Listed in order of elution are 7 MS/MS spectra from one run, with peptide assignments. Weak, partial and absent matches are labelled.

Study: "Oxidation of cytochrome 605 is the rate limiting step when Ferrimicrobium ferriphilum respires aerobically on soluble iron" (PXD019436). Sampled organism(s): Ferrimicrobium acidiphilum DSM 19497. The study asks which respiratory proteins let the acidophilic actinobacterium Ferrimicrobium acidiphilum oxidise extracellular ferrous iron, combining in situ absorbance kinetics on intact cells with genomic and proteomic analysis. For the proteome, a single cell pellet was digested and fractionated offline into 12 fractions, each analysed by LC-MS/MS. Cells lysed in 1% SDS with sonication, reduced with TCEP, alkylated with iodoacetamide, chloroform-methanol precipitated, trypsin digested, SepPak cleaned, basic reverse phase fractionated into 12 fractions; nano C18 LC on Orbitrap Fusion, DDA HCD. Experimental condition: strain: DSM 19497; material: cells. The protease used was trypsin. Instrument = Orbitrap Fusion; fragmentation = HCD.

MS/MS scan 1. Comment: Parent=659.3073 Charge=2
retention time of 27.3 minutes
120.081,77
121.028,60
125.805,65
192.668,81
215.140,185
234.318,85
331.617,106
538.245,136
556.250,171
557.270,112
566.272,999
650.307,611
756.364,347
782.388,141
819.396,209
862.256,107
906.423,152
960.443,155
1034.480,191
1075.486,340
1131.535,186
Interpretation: ELDGFTVDHQ[Deamidated]R (likely)
Fragment ions:
ion	m/z
y4	556.250
y6	756.364
y8	960.443
y9	1075.486
y9++	538.245
a2	215.140
precursor-H2O++	650.307
F immonium	120.081

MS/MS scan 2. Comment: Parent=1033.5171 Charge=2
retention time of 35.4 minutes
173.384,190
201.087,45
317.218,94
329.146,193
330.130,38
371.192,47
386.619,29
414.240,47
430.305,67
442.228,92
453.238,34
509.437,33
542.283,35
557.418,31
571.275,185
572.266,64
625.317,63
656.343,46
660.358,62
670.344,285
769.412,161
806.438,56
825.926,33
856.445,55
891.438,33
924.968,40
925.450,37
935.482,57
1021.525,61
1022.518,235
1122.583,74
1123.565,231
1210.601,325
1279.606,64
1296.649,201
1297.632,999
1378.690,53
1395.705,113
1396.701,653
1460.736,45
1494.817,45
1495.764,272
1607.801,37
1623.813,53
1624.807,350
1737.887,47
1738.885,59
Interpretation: AEQIEVVSSTSQFN[Deamidated]DIGIK (possible); or AEQIEVVSSTSQ[Deamidated]FNDIGIK (possible)
Fragment ions for the first candidate:
ion	m/z
y3	317.218
y4	430.305
y6	660.358
y8	935.482
y9	1022.518
y10	1123.565
y11	1210.601
y12	1297.632
y13	1396.701
y14	1495.764
y15	1624.807
y16	1737.887
b2	201.087
b3	329.146
b4	442.228
b5	571.275
b6	670.344
b7	769.412
b8	856.445
y12-H2O	1279.606
y13-H2O	1378.690
y15-NH3	1607.801
y17-NH3++	924.968
internal EQI	371.192
y16 13C	1738.885

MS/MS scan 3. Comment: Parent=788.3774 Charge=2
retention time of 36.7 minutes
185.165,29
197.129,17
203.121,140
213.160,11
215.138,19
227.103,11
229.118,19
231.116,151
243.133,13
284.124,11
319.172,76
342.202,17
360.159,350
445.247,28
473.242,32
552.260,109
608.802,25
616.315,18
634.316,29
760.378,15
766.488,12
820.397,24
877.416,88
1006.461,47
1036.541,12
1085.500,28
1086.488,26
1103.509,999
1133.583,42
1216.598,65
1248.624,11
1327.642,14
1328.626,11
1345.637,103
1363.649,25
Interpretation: MVQ[Deamidated]IPEGWSLDGSR (confident)
Calculated monoisotopic mass: 1574.7399 Da
Share of listed intensity explained: 92%
Residues whose order the peaks leave open: M1-V2, S9-D11, G12-R14
Fragment ions:
ion	m/z
y3	319.172
y6	634.316
y7	820.397
y8	877.416
y9	1006.461
y10	1103.509
y10++	552.260
y11	1216.598
y11++	608.802
y12	1345.637
b2	231.116
b3	360.159
b4	473.242
y10-H2O	1085.500
y10-NH3	1086.488
a2	203.121
a4	445.247
internal Q[Deamidated]I-CO	215.138
internal PE	227.103
internal VQ[Deamidated]	229.118
internal Q[Deamidated]I	243.133
internal PEG	284.124
internal VQ[Deamidated]I	342.202

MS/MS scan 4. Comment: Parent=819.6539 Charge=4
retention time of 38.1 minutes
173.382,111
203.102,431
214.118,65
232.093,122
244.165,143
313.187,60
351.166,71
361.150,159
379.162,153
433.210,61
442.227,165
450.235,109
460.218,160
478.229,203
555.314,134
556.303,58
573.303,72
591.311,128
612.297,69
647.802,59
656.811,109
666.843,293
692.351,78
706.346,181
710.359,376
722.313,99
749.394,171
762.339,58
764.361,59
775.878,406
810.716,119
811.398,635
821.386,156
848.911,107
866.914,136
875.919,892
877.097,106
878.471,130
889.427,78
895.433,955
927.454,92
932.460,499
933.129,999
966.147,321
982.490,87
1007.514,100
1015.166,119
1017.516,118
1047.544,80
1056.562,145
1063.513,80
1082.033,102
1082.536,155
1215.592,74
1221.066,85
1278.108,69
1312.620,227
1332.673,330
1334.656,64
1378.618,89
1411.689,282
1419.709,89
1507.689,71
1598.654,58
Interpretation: SGSFVLGPTHEEAVIEAMSPDIESYRDLPK with an M+1 precursor (confident)
Calculated monoisotopic mass: 3273.5864 Da
Share of listed intensity explained: 74%
Residues whose order the peaks leave open: S1-S3, G7-E11, P20-I22, S24-L28, P29-K30
Fragment ions:
ion	m/z
y2	244.165
y7	878.471
y8	1007.514
y11	1332.673
y11++	666.843
y12	1419.709
y12++	710.359
y13++	775.878
y14++	811.398
y15++	875.919
y16++	932.460
y18++	1017.516
y19++	1082.033
y24+++	895.433
y25+++	933.129
y26+++	966.147
y27+++	1015.166
b3	232.093
b4	379.162
b5	478.229
b6	591.311
b13	1312.620
b13++	656.811
b14	1411.689
b14++	706.346
y15-H2O++	866.914
b4-H2O	361.150
b5-H2O	460.218
b6-H2O	573.303
b13-H2O++	647.802
a4	351.166
a5	450.235
y19++ 13C	1082.536

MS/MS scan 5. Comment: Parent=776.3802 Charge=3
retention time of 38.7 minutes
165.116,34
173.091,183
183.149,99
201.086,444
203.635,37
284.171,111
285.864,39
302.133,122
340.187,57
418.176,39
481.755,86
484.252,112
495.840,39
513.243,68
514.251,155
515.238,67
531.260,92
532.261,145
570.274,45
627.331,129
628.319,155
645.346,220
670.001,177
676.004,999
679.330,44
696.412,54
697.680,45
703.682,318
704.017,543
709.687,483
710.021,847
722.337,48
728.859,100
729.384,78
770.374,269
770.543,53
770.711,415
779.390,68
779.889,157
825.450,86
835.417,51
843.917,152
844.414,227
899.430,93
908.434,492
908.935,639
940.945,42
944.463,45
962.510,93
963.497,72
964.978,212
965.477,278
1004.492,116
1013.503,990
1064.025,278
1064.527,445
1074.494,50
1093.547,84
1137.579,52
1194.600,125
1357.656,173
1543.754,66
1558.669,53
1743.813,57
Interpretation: AETPIEETVYTMHELVAEHK (confident)
Calculated monoisotopic mass: 2326.1151 Da
Share of listed intensity explained: 73%
Residues whose order the peaks leave open: A1-E2, L15-V16, A17-E18, H19-K20
Fragment ions:
ion	m/z
y2	284.171
y4	484.252
y6	696.412
y7	825.450
y8	962.510
y8++	481.755
y9	1093.547
y10	1194.600
y11	1357.656
y11++	679.330
y12++	728.859
y13++	779.390
y14++	843.917
y15++	908.434
y16++	964.978
y17++	1013.503
y17+++	676.004
y18++	1064.025
y18+++	709.687
b2	201.086
b3	302.133
y6-NH3++	340.187
y15-H2O++	899.430
y17-H2O++	1004.492
a2	173.091
precursor-H2O+++	770.374
precursor-NH3+++	770.711
internal PIEET	570.274
y18+++ 13C	710.021
y14++ 13C	844.414
y15++ 13C	908.935
y16++ 13C	965.477
y18++ 13C	1064.527

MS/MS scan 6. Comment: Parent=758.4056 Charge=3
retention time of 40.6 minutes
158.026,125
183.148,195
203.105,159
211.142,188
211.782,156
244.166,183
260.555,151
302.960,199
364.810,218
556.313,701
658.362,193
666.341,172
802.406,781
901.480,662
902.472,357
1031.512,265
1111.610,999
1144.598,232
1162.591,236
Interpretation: FISPIESTSSIPIVGANSTQPK (possible)
Fragment ions:
ion	m/z
y2	244.166
y8	802.406
y9	901.480
y11	1111.610
y11++	556.313
b11	1162.591
b10-H2O	1031.512
b11-H2O	1144.598
internal PI-CO	183.148
internal PI	211.142

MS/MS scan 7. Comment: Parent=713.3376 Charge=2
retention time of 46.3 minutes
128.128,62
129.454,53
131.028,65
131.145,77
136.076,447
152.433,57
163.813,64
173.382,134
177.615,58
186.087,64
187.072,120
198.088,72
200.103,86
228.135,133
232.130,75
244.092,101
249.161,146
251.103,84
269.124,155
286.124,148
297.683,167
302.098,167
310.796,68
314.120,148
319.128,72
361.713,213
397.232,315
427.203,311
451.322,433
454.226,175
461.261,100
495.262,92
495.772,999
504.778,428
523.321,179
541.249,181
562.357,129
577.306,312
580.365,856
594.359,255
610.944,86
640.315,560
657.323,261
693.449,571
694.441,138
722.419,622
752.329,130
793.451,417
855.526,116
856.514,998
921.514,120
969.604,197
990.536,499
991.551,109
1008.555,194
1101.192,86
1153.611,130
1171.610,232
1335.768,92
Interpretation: C[Pyro-carbamidomethyl]GILNVEPVAADQG (possible)
Fragment ions:
ion	m/z
y3	319.128
y7	657.323
b3	314.120
b4	427.203
b5	541.249
b6	640.315
y2-H2O	186.087
y2-NH3	187.072
y3-NH3	302.098
b7-NH3	752.329
a3	286.124